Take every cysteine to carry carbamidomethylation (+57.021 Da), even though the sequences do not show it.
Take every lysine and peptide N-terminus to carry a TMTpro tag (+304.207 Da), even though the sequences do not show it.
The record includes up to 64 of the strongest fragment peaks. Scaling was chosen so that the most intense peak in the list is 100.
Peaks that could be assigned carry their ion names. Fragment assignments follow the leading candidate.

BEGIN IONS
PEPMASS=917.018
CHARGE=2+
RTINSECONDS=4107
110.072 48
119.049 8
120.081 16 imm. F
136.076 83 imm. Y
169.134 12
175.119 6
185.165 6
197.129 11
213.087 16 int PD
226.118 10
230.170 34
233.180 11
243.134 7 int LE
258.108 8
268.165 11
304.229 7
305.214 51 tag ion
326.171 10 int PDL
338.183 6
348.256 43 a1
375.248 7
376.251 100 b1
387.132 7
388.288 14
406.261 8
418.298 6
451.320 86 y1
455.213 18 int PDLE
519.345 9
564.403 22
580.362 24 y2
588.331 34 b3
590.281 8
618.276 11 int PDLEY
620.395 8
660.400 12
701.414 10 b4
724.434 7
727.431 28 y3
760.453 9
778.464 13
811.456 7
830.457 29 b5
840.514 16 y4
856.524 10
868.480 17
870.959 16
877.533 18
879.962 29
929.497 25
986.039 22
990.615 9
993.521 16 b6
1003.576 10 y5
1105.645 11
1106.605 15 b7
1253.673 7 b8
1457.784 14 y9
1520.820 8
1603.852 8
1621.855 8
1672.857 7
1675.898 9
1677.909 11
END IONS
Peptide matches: {"APDLEYLFEK": 0.99}
PTMs: only the fixed ones
Share of listed intensity explained: 55%
Backbone bonds with an ion: 8 of 9
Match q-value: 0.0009
Source protein: Succinate dehydrogenase assembly factor 2, mitochondrial (SDHAF2, Q9NX18)
Residues: 155-164
Taxon: Homo sapiens
Order taken from the database: P2-D3

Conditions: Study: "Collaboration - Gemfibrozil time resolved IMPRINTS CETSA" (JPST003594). The sample material stems from Homo sapiens. Experimental condition: strain: PC3; fraction: 12. Cleavage enzyme: trypsin. The instrument was Q Exactive, and the fragmentation method was HCD.